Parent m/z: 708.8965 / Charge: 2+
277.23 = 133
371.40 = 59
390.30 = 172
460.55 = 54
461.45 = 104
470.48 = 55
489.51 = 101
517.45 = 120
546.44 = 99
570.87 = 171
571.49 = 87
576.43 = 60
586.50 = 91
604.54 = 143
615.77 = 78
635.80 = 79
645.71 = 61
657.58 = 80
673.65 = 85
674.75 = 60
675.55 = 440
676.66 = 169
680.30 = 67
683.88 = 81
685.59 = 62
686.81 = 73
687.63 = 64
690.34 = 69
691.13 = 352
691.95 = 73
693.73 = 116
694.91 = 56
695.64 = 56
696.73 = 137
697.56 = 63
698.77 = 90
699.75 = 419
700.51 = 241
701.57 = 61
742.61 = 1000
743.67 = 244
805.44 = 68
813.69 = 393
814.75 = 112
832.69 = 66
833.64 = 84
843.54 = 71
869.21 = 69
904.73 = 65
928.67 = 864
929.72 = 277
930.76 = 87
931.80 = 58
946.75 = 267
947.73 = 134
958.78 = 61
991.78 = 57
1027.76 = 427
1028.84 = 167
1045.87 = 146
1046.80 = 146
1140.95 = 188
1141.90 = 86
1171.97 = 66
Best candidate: LYLVDAPVSGGVAR (0.99)
Modified residues: none
Formula: C64H105N17O19
Theoretical neutral mass: 1415.7773 Da
Precursor mass error: +0.8 ppm
Explained intensity: 60%
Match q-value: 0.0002
Neutral mass: 1415.778 Da
Order not fixed by the main ion series: L1-Y2, P7-V8, G10-R14
Annotated peaks:
b2 277.23
b3 390.30
a4 461.45
b4 489.51
y6 546.44
a5 576.43
b5-H2O 586.50
b5 604.54
b6-H2O 657.58
b6 675.55
b6 13C 676.66
prec-H2O^2 699.75
y8 742.61
y8 13C 743.67
y9 813.69
y9 13C 814.75
y10 928.67
y10 13C 929.72
b9 958.78
y11 1027.76
y11 13C 1028.84
y12 1140.95
y12 13C 1141.90

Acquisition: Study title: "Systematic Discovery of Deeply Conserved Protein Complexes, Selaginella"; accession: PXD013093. The sample material stems from Selaginella moellendorffii. Conditions of this sample: run type: fraction series; material: green tissue; extract: native protein extract, size exclusion chromatography; fraction: SEC fraction 04. For digestion, trypsin was used. Data were collected on Orbitrap Fusion Lumos. Fragment m/z values are accurate only to about 0.5.